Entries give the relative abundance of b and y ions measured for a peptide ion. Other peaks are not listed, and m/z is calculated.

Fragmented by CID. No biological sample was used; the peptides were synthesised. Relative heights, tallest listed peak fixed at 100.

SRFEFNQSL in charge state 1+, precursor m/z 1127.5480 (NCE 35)
347.193	5	y(3)
391.209	16	b(3)
461.235	11	y(4)
520.251	100	b(4)
608.304	9	y(5)
667.320	30	b(5)
737.346	3	y(6)
781.363	64	b(6)
884.415	17	y(7)
909.421	64	b(7)
996.453	98	b(8)
1040.516	20	y(8)

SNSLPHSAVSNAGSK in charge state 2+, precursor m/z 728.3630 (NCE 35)
202.082	1	b(2)
234.145	1	y(2)
289.114	8	b(3)
291.166	2	y(3)
331.677	1	y(7)++
362.175	2	b(7)++
362.203	2	y(4)
367.196	1	y(8)++
397.693	1	b(8)++
402.198	2	b(4)
410.712	1	y(9)++
447.227	1	b(9)++
476.246	3	y(5)
479.241	6	y(10)++
499.251	1	b(5)
527.767	26	y(11)++
547.765	1	b(11)++
563.278	13	y(6)
583.283	1	b(12)++
584.309	5	y(12)++
611.794	1	b(13)++
627.826	10	y(13)++
636.310	5	b(6)
655.310	1	b(14)++
662.347	9	y(7)
684.847	3	y(14)++
723.342	1	b(7)
733.384	2	y(8)
794.379	3	b(8)
820.416	22	y(9)
893.448	9	b(9)
957.475	8	y(10)
980.480	1	b(10)
1054.528	100	y(11)
1094.522	2	b(11)
1165.560	3	b(12)
1167.612	1	y(12)
1222.581	2	b(13)
1254.644	1	y(13)
1309.613	2	b(14)

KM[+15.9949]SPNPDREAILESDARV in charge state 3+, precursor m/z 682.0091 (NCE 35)
274.145	1	y(5)++
274.187	1	y(2)
276.138	2	b(2)
287.636	1	b(5)++
336.163	1	b(6)++
345.224	61	y(3)
363.170	1	b(3)
395.209	1	y(7)++
460.222	3	b(4)
460.251	3	y(4)
471.727	2	b(8)++
487.269	1	y(9)++
536.248	2	b(9)++
547.283	13	y(5)
551.791	1	y(10)++
571.767	7	b(10)++
574.265	3	b(5)
628.309	30	b(11)++
629.841	19	y(11)++
671.318	1	b(6)
676.326	5	y(6)
684.851	1	b(12)++
687.355	1	y(12)++
735.881	9	y(13)++
749.372	12	b(13)++
786.345	10	b(7)
789.410	19	y(7)
792.888	3	b(14)++
792.902	3	y(14)++
841.429	50	y(15)++
850.401	100	b(15)++
884.945	57	y(16)++
885.920	12	b(16)++
902.494	6	y(8)
942.446	1	b(8)
958.463	75	y(17)++
973.531	2	y(9)
1071.489	1	b(9)
1102.574	1	y(10)
1142.526	1	b(10)
1255.610	1	b(11)
1258.675	1	y(11)
1368.694	1	b(12)

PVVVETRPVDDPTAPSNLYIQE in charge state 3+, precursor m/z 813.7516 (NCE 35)
276.119	10	y(2)
296.197	3	b(3)
389.203	8	y(3)
391.232	2	b(7)++
395.265	1	b(4)
489.293	3	b(9)++
524.308	3	b(5)
546.806	5	b(10)++
552.266	10	y(4)
604.320	9	b(11)++
625.356	6	b(6)
665.350	7	y(5)
703.370	14	b(13)++
738.888	100	b(14)++
779.393	16	y(6)
781.457	21	b(7)
787.415	9	b(15)++
830.931	1	b(16)++
866.425	4	y(7)
878.509	4	b(8)
887.952	9	b(17)++
907.950	3	y(16)++
944.494	51	b(18)++
958.473	3	y(17)++
963.478	51	y(8)
977.578	4	b(9)
1022.995	3	y(18)++
1034.515	8	y(9)
1072.529	4	y(19)++
1092.605	6	b(10)
1122.063	2	y(20)++
1135.563	1	y(10)
1207.632	4	b(11)
1232.616	3	y(11)
1304.684	1	b(12)
1347.643	2	y(12)
1462.670	1	y(13)
1476.769	3	b(14)
1658.791	1	y(15)
1660.854	1	b(16)

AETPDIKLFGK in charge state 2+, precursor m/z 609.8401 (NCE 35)
201.087	7	b(2)
204.134	3	y(2)
296.694	3	y(5)++
302.135	10	b(3)
351.203	5	y(3)
353.237	1	y(6)++
378.200	1	b(7)++
399.187	1	b(4)
410.750	6	y(7)++
434.742	1	b(8)++
459.276	51	y(8)++
464.287	6	y(4)
509.800	100	y(9)++
514.214	2	b(5)
536.787	2	b(10)++
574.322	3	y(10)++
592.382	19	y(5)
627.298	2	b(6)
705.466	16	y(6)
755.393	1	b(7)
820.493	6	y(7)
868.477	3	b(8)
917.545	64	y(8)
1015.546	4	b(9)
1018.593	12	y(9)
1072.567	3	b(10)
1147.636	1	y(10)

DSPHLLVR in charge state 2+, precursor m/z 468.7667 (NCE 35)
175.119	5	y(1)
203.066	1	b(2)
219.093	1	b(4)++
250.681	1	y(4)++
274.187	4	y(2)
275.635	1	b(5)++
300.119	1	b(3)
319.211	31	y(5)++
332.177	1	b(6)++
367.737	100	y(6)++
381.711	1	b(7)++
387.271	12	y(3)
411.253	22	y(7)++
437.178	4	b(4)
500.355	21	y(4)
550.262	5	b(5)
637.414	13	y(5)
663.346	2	b(6)
734.467	10	y(6)
762.414	3	b(7)
821.499	1	y(7)

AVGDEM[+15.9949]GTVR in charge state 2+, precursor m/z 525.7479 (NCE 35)
171.113	10	b(2)
175.119	3	y(1)
228.134	2	b(3)
274.187	5	y(2)
290.150	1	y(5)++
343.161	5	b(4)
354.671	3	y(6)++
375.235	2	y(3)
412.184	2	y(7)++
432.257	19	y(4)
440.695	36	y(8)++
472.204	4	b(5)
490.229	13	y(9)++
579.292	11	y(5)
619.239	4	b(6)
676.261	1	b(7)
708.334	13	y(6)
777.308	2	b(8)
823.361	7	y(7)
876.377	4	b(9)
880.383	100	y(8)
979.451	1	y(9)

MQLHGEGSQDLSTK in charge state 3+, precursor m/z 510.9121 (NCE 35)
147.113	1	y(1)
168.100	1	y(3)++
224.642	1	y(4)++
248.160	3	y(2)
255.628	2	b(4)++
260.106	16	b(2)
282.155	1	y(5)++
284.139	1	b(5)++
335.193	14	y(3)
346.185	6	y(6)++
348.660	9	b(6)++
373.190	4	b(3)
377.171	3	b(7)++
389.701	6	y(7)++
418.211	3	y(8)++
420.687	11	b(8)++
448.277	25	y(4)
484.716	12	b(9)++
510.249	1	b(4)
511.243	1	y(10)++
542.230	29	b(10)++
563.304	44	y(5)
567.271	2	b(5)
579.773	18	y(11)++
598.772	4	b(11)++
636.315	84	y(12)++
642.288	3	b(12)++
691.362	100	y(6)
692.812	34	b(13)++
696.313	9	b(6)
700.344	98	y(13)++
753.335	7	b(7)
778.394	5	y(7)
835.416	15	y(8)
840.367	6	b(8)
964.458	1	y(9)
968.425	1	b(9)
1021.480	8	y(10)
1083.452	1	b(10)
1158.539	1	y(11)
1196.536	1	b(11)
1271.623	1	y(12)

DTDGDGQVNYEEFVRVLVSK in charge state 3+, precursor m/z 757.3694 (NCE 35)
217.082	1	b(2)
234.145	1	y(2)
273.186	1	y(5)++
332.109	3	b(3)
333.213	1	y(3)
351.237	1	y(6)++
389.130	2	b(4)
400.771	1	y(7)++
446.297	1	y(4)
474.305	1	y(8)++
504.157	10	b(5)
538.827	2	y(9)++
545.366	1	y(5)
561.179	2	b(6)
603.348	5	y(10)++
689.237	7	b(7)
701.467	4	y(6)
741.901	47	y(12)++
788.306	6	b(8)
791.435	58	y(13)++
800.535	1	y(7)
855.465	17	y(14)++
863.371	2	b(15)++
883.975	86	y(15)++
902.349	1	b(9)
941.489	27	y(16)++
947.604	1	y(8)
970.000	61	y(17)++
1018.982	19	b(18)++
1027.513	100	y(18)++
1062.498	2	b(19)++
1065.412	1	b(10)
1076.646	1	y(9)
1194.455	1	b(11)
1205.689	1	y(10)
1368.752	1	y(11)
1725.735	1	b(15)

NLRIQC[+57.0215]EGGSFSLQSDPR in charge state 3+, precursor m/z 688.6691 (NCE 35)
194.103	1	y(3)++
228.134	1	b(2)
249.163	1	b(4)++
272.172	48	y(2)
301.648	2	y(5)++
313.193	4	b(5)++
358.190	8	y(6)++
384.235	4	b(3)
387.199	10	y(3)
393.208	3	b(6)++
401.706	5	y(7)++
457.729	4	b(7)++
474.231	21	y(4)
475.241	13	y(8)++
486.240	6	b(8)++
497.319	12	b(4)
514.751	8	b(9)++
558.267	28	b(10)++
575.778	14	y(11)++
602.289	36	y(5)
625.378	26	b(5)
631.801	40	b(11)++
640.299	16	y(12)++
675.317	36	b(12)++
715.373	18	y(6)
784.344	9	y(14)++
785.409	15	b(6)
795.888	57	b(14)++
802.405	35	y(7)
839.404	48	b(15)++
840.886	14	y(15)++
896.918	100	b(16)++
914.451	8	b(7)
918.937	17	y(16)++
945.444	12	b(17)++
949.474	13	y(8)
971.473	6	b(8)
975.479	7	y(17)++
1028.494	4	b(9)
1036.506	5	y(9)
1093.527	3	y(10)
1115.526	8	b(10)
1150.549	6	y(11)
1262.595	4	b(11)
1279.591	1	y(12)
1462.711	2	b(13)

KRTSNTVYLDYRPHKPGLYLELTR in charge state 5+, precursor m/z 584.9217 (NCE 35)
175.119	1	y(1)
195.129	1	y(3)++
196.447	1	b(5)+++
230.129	1	b(6)+++
237.145	1	b(4)++
263.152	1	b(7)+++
276.167	1	y(2)
285.203	1	b(2)
294.167	1	b(5)++
316.192	1	y(5)++
344.690	1	b(6)++
355.201	1	b(9)+++
386.251	2	b(3)
389.251	4	y(3)
393.544	2	b(10)+++
394.225	5	b(7)++
397.236	1	y(10)+++
442.922	1	y(11)+++
447.898	1	b(11)+++
454.266	1	y(7)++
473.283	2	b(4)
475.273	10	y(12)+++
475.756	10	b(8)++
499.932	2	b(12)+++
518.293	9	y(4)
527.307	2	y(13)+++
531.303	19	y(9)++
532.283	18	b(13)+++
532.298	18	b(9)++
577.969	1	b(14)+++
581.662	1	y(14)+++
587.326	1	b(5)
589.812	2	b(10)++
595.351	3	y(10)++
620.004	5	y(15)+++
620.667	3	b(15)+++
631.377	8	y(5)
653.018	4	b(16)+++
657.699	7	y(16)+++
663.880	1	y(11)++
671.344	5	b(11)++
688.374	3	b(6)
709.720	2	b(18)+++
712.406	100	y(12)++
745.076	9	y(18)+++
749.394	1	b(12)++
764.075	2	b(19)+++
778.758	3	y(19)+++
787.442	5	b(7)
790.457	1	y(13)++
794.441	7	y(6)
816.773	1	y(20)+++
844.783	1	b(21)+++
845.783	1	y(21)+++
866.450	1	b(14)++
871.989	1	y(14)++
879.466	1	y(22)+++
882.478	1	b(22)+++
907.525	2	y(7)
916.161	1	b(23)+++
929.502	2	y(15)++
930.497	1	b(15)++
931.500	1	y(23)+++
950.505	1	b(8)
964.546	2	y(8)
986.044	1	y(16)++
1007.534	1	b(17)++
1061.599	7	y(9)
1063.589	2	b(9)
1067.576	1	y(17)++
1145.608	1	b(19)++
1167.634	1	y(19)++
1178.616	1	b(10)
1189.694	1	y(10)
1266.672	1	b(21)++
1326.753	1	y(11)
1423.806	1	y(12)